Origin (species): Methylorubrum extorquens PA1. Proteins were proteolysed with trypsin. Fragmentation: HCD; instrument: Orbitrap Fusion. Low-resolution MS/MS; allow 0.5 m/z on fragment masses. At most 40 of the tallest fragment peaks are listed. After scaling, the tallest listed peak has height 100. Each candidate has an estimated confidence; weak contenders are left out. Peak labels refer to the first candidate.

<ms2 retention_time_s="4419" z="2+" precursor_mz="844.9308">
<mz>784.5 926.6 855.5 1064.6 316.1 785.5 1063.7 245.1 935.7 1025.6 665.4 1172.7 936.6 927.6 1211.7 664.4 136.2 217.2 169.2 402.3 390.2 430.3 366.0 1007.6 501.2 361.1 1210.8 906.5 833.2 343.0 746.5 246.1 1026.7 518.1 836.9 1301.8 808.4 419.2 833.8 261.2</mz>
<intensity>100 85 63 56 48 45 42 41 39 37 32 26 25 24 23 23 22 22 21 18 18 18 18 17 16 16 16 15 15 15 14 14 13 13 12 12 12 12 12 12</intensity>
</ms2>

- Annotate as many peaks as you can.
  343.0,y3
430.3,y4
501.2,y5
664.4,y6
935.7,y9
1063.7,y11
1210.8,y12
245.1,b2
316.1,b3
1025.6,b10
665.4,b6-H2O
1007.6,b10-H2O
217.2,a2
136.2,Y immonium
936.6,y9 13C
1026.7,b10 13C

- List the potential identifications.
  IMAYFGAGTLYASPAR, probability 99%

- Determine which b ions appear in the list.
  b2, b3 and b10.

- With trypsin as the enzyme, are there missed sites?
  None present.

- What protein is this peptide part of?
  Photosynthetic reaction center subunit H (BK022_27575, A0A1S1NNI6), residues 237 to 252; number of other genes with the same peptide: 1.